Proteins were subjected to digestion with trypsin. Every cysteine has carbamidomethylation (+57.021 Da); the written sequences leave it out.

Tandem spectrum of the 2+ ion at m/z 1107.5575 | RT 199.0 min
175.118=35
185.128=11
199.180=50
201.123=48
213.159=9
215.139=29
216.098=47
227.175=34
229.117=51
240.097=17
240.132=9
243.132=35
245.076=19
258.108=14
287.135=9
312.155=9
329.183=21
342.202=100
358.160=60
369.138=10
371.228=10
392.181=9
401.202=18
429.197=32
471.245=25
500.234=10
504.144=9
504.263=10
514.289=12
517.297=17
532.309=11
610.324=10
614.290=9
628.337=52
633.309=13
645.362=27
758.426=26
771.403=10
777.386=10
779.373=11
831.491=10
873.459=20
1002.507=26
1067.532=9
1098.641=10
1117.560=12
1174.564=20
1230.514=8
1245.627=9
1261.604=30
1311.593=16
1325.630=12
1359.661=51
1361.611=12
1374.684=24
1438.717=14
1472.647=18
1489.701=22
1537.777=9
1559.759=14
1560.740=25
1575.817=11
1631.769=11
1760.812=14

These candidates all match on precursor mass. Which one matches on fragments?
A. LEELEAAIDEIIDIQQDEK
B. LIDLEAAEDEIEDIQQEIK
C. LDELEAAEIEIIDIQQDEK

Pick B, LIDLEAAEDEIEDIQQEIK.

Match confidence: almost certain
Fragment annotation:
342.202 b3
358.160 int(DLE)
1359.661 y11
199.180 a2
227.175 b2
429.197 int(DLEA)
645.362 y5
1002.507 y8
471.245 int(IDLE)
873.459 y7
517.297 y4
371.228 y3-H2O